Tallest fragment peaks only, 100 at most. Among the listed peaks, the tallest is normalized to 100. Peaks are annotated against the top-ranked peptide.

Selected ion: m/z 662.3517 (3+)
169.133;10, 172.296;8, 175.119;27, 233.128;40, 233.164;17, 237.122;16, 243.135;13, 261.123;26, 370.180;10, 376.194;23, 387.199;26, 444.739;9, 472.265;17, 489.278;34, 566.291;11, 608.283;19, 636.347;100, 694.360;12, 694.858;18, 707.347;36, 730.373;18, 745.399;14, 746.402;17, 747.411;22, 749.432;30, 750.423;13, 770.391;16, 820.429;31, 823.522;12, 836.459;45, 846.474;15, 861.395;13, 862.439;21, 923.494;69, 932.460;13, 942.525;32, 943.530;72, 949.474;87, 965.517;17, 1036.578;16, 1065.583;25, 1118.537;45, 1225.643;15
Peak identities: y1 = 175.119, y3 = 376.194, y4 = 489.278, y5 = 636.347, y6 = 749.432, y7 = 836.459, y8 = 923.494, y9 = 1036.578, b5 = 608.283, b6 = 707.347, b7 = 820.429, b8 = 949.474, y13-NH3 2+ = 745.399, b10-H2O 2+ = 566.291, internal LE = 243.135
First choice: NLHNEVLEISSLFINSR
Confidence: secure, 99%
Chemical formula: C87H141N25O28; Precursor error: -2.3 ppm; Intensity explained: 49%; Cleavages seen: 11 of 16; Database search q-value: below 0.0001; Protein match: 1-phosphatidylinositol 4,5-bisphosphate phosphodiesterase epsilon-1 (PLCE1, Q9P212); Protein positions: 1970-1986; Species: Homo sapiens; Precursor neutral mass: 1984.033 Da; Stretches of unproven order: N1-E5, N15-S16

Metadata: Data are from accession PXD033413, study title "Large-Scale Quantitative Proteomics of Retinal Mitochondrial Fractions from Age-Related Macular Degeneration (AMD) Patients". Organism(s): Homo sapiens. The sample: material: retinal pigment epithelium, organelle-enriched fraction; clinical group: no AMD (Minnesota Grading System stage 1). For digestion, trypsin was used. MS used: Orbitrap Fusion Lumos.